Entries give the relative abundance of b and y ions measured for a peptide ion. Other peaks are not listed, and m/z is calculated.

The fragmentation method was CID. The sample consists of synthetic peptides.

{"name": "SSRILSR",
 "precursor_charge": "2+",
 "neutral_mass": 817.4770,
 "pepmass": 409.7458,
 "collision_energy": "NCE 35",
 "ions": [[175.119, 697, "y1"], [244.663, 186, "y4^2"], [262.151, 441, "y2"], [279.174, 46, "b5^2"], [322.690, 209, "b6^2"], [331.172, 349, "b3"], [366.230, 209, "y6^2"], [375.235, 697, "y3"], [444.257, 139, "b4"], [488.319, 999, "y4"], [557.341, 674, "b5"], [644.420, 627, "y5"]]}

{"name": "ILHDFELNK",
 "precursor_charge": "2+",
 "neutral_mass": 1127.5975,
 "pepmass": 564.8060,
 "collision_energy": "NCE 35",
 "ions": [[227.175, 40, "b2"], [240.134, 20, "b4^2"], [261.156, 30, "y2"], [364.234, 80, "b3"], [374.240, 50, "y3"], [378.190, 10, "b6^2"], [383.193, 20, "y6^2"], [434.732, 40, "b7^2"], [451.722, 999, "y7^2"], [479.261, 90, "b4"], [491.753, 60, "b8^2"], [503.282, 60, "y4"], [508.264, 180, "y8^2"], [626.330, 30, "b5"], [650.351, 70, "y5"], [755.372, 60, "b6"], [765.378, 160, "y6"], [868.456, 70, "b7"], [902.437, 180, "y7"], [982.499, 80, "b8"], [1015.521, 20, "y8"]]}

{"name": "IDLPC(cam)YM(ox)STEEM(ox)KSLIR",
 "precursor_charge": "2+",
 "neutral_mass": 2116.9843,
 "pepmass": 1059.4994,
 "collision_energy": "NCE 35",
 "ions": [[488.319, 81, "y4"], [616.414, 27, "y5"], [762.349, 27, "b6"], [763.449, 54, "y6"], [840.375, 27, "y13^2"], [859.359, 27, "b14^2"], [888.902, 621, "y14^2"], [892.492, 54, "y7"], [909.384, 27, "b7"], [945.444, 999, "y15^2"], [972.444, 27, "b16^2"], [996.417, 81, "b8"], [1002.957, 54, "y16^2"], [1021.535, 54, "y8"], [1122.582, 54, "y9"], [1209.614, 108, "y10"], [1355.549, 27, "b11"], [1356.650, 81, "y11"], [1519.713, 27, "y12"], [1943.880, 27, "b16"]]}

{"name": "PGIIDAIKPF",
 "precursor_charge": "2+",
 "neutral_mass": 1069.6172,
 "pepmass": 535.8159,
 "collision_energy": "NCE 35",
 "ions": [[155.081, 71, "b2"], [263.139, 999, "y2"], [268.166, 452, "b3"], [345.695, 48, "y6^2"], [381.250, 262, "b4"], [391.234, 452, "y3"], [402.237, 71, "y7^2"], [404.750, 48, "b8^2"], [453.276, 166, "b9^2"], [458.779, 24, "y8^2"], [487.289, 95, "y9^2"], [496.277, 738, "b5"], [504.318, 404, "y4"], [567.314, 214, "b6"], [575.355, 476, "y5"], [680.398, 666, "b7"], [690.382, 809, "y6"], [803.466, 666, "y7"], [808.493, 999, "b8"], [916.550, 143, "y8"], [973.572, 143, "y9"]]}

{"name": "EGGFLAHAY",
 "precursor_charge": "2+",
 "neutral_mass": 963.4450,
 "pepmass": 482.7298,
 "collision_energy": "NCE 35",
 "ions": [[182.081, 70, "y1"], [253.118, 40, "y2"], [361.187, 20, "y6^2"], [390.177, 320, "y3"], [391.161, 80, "b4"], [392.193, 30, "b8^2"], [461.214, 999, "y4"], [504.245, 30, "b5"], [574.298, 609, "y5"], [575.282, 170, "b6"], [721.367, 10, "y6"], [778.388, 20, "y7"], [783.378, 40, "b8"]]}

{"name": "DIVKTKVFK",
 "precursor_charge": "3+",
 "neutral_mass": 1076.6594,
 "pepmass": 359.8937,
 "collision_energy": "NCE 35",
 "ions": [[147.594, 35, "y2^2"], [228.644, 88, "b4^2"], [229.118, 263, "b2"], [294.181, 70, "y2"], [311.700, 53, "y5^2"], [328.187, 35, "b3"], [393.250, 105, "y3"], [425.281, 999, "y7^2"], [466.284, 18, "b8^2"], [481.823, 70, "y8^2"], [521.345, 35, "y4"], [622.392, 263, "y5"], [685.424, 18, "b6"]]}

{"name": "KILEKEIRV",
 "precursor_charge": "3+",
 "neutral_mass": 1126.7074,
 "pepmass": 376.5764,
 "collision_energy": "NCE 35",
 "ions": [[258.661, 20, "y4^2"], [274.187, 20, "y2"], [322.708, 50, "y5^2"], [355.270, 20, "b3"], [371.229, 999, "b6^2"], [387.271, 70, "y3"], [443.771, 170, "y7^2"], [484.313, 20, "b4"], [500.314, 210, "y8^2"], [505.821, 40, "b8^2"], [516.314, 80, "y4"], [612.408, 20, "b5"]]}

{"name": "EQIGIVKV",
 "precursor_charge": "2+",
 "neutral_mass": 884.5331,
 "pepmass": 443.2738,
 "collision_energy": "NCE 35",
 "ions": [[229.670, 80, "y4^2"], [246.181, 460, "y2"], [258.108, 60, "b2"], [314.723, 80, "y6^2"], [345.250, 999, "y3"], [371.193, 30, "b3"], [378.753, 30, "y7^2"], [384.734, 120, "b7^2"], [428.214, 20, "b4"], [458.334, 60, "y4"], [515.355, 549, "y5"], [541.298, 30, "b5"], [628.439, 260, "y6"], [640.366, 170, "b6"], [768.461, 50, "b7"]]}

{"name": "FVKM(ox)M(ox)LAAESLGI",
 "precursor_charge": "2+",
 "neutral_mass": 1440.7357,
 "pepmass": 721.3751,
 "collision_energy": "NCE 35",
 "ions": [[247.144, 50, "b2"], [302.207, 140, "y3"], [375.239, 30, "b3"], [389.239, 270, "y4"], [427.219, 30, "b7^2"], [462.738, 40, "b8^2"], [518.282, 549, "y5"], [522.274, 110, "b4"], [527.259, 190, "b9^2"], [570.775, 689, "b10^2"], [589.319, 549, "y6"], [598.307, 180, "y11^2"], [627.317, 579, "b11^2"], [647.841, 170, "y12^2"], [655.828, 779, "b12^2"], [660.356, 280, "y7"], [669.310, 170, "b5"], [773.440, 140, "y8"], [782.394, 659, "b6"], [853.431, 999, "b7"], [920.476, 50, "y9"], [924.468, 859, "b8"], [1053.511, 959, "b9"], [1067.511, 160, "y10"], [1140.543, 400, "b10"], [1195.606, 340, "y11"], [1253.627, 90, "b11"], [1310.648, 30, "b12"]]}

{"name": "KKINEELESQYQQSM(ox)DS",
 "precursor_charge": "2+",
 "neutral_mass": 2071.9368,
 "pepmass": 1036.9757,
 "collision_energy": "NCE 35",
 "ions": [[368.112, 10, "y3"], [370.281, 20, "b3"], [455.144, 30, "y4"], [484.324, 20, "b4"], [583.203, 50, "y5"], [613.367, 50, "b5"], [711.261, 50, "y6"], [742.409, 80, "b6"], [745.878, 40, "b12^2"], [809.907, 130, "b13^2"], [853.423, 70, "b14^2"], [855.493, 160, "b7"], [874.325, 120, "y7"], [926.941, 110, "b15^2"], [972.928, 40, "y16^2"], [984.536, 999, "b8"], [1002.383, 40, "y8"], [1071.568, 110, "b9"], [1089.415, 140, "y9"], [1199.627, 230, "b10"], [1218.458, 40, "y10"], [1331.542, 50, "y11"], [1362.690, 230, "b11"], [1460.585, 20, "y12"], [1490.749, 200, "b12"], [1618.807, 110, "b13"], [1703.670, 20, "y14"], [1705.839, 20, "b14"]]}

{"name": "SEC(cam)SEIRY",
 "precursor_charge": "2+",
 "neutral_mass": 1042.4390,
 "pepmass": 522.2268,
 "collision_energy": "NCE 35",
 "ions": [[182.081, 360, "y1"], [217.082, 320, "b2"], [334.174, 60, "y5^2"], [338.182, 360, "y2"], [377.113, 180, "b3"], [414.189, 859, "y6^2"], [431.690, 959, "b7^2"], [451.266, 310, "y3"], [464.145, 999, "b4"], [478.711, 50, "y7^2"], [580.309, 130, "y4"], [593.187, 110, "b5"], [667.341, 470, "y5"], [706.271, 110, "b6"], [827.372, 719, "y6"], [862.372, 290, "b7"]]}

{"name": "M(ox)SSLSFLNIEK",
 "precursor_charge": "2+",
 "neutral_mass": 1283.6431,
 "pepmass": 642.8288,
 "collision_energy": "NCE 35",
 "ions": [[235.075, 174, "b2"], [276.155, 109, "y2"], [322.107, 174, "b3"], [389.239, 130, "y3"], [435.191, 87, "b4"], [503.282, 282, "y4"], [522.223, 87, "b5"], [569.311, 22, "y10^2"], [616.366, 304, "y5"], [669.291, 22, "b6"], [763.435, 413, "y6"], [782.375, 65, "b7"], [850.467, 999, "y7"], [896.418, 43, "b8"], [963.551, 760, "y8"], [1009.502, 109, "b9"], [1050.583, 239, "y9"], [1137.615, 65, "y10"], [1138.545, 109, "b10"]]}

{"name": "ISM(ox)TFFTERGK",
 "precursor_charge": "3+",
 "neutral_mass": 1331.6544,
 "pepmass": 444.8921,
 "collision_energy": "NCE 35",
 "ions": [[201.123, 60, "b2"], [295.666, 10, "y5^2"], [360.235, 20, "y3"], [369.201, 20, "y6^2"], [489.278, 10, "y4"], [493.259, 80, "y8^2"], [566.776, 360, "y9^2"], [590.326, 40, "y5"], [593.782, 10, "b10^2"], [596.275, 10, "b5"], [610.292, 999, "y10^2"], [737.394, 20, "y6"]]}

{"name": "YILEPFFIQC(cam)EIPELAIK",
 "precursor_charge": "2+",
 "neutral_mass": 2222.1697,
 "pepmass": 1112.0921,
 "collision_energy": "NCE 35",
 "ions": [[331.234, 30, "y3"], [390.239, 40, "b3"], [444.318, 50, "y4"], [519.281, 120, "b4"], [573.361, 10, "y5"], [616.334, 50, "b5"], [670.413, 869, "y6"], [763.403, 60, "b6"], [783.497, 140, "y7"], [852.955, 999, "y14^2"], [910.471, 160, "b7"], [912.540, 130, "y8"], [917.476, 190, "y15^2"], [974.018, 150, "y16^2"], [1023.555, 200, "b8"], [1072.571, 300, "y9"], [1151.614, 60, "b9"], [1200.629, 290, "y10"], [1311.644, 40, "b10"], [1313.713, 260, "y11"], [1440.687, 60, "b11"], [1460.782, 130, "y12"], [1553.771, 220, "b12"], [1607.850, 20, "y13"], [1704.903, 440, "y14"], [1833.946, 30, "y15"], [1892.950, 30, "b15"], [1947.030, 10, "y16"], [1963.987, 10, "b16"]]}